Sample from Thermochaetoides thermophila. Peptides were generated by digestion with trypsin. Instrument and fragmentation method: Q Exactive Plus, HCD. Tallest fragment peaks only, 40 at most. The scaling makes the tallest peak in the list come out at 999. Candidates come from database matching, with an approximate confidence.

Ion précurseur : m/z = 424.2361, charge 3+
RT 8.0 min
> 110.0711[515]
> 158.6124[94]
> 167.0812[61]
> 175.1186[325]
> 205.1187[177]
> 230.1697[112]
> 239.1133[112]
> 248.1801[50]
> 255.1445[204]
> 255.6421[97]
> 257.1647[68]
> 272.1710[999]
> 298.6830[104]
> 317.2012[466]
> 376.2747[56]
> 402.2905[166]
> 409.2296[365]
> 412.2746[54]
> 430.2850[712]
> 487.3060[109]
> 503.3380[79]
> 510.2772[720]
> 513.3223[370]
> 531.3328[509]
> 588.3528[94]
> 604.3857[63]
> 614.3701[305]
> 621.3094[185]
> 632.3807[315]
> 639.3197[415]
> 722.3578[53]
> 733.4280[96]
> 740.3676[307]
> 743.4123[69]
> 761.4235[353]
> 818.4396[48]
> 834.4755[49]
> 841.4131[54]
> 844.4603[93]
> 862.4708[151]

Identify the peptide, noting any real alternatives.
#1 [TMT6plex]-SLTTETHPR (very strong)

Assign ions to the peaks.
110.0711	imm(H)
175.1186	y1
205.1187	y3^2+
230.1697	tag ion
239.1133	internal TH
255.1445	y2-NH3
255.6421	y4^2+
272.1710	y2
317.2012	b1
402.2905	a2
409.2296	y3
412.2746	b2-H2O
430.2850	b2
503.3380	a3
510.2772	y4
513.3223	b3-H2O
531.3328	b3
604.3857	a4
614.3701	b4-H2O
621.3094	y5-H2O
632.3807	b4
639.3197	y5
722.3578	y6-H2O
733.4280	a5
740.3676	y6
743.4123	b5-H2O
761.4235	b5
834.4755	a6
841.4131	y7
844.4603	b6-H2O
862.4708	b6

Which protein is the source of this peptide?
Glucanase (CTHT_0031000, G0S477, Chaetomium thermophilum), residues 23 to 31.

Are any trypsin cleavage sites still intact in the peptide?
None present.

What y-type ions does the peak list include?
y1, y2, y3, y4, y5, y6 and y7.

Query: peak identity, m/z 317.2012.
m/z 317.2012 is due to b1, that is, the first residue (S), charge 1+.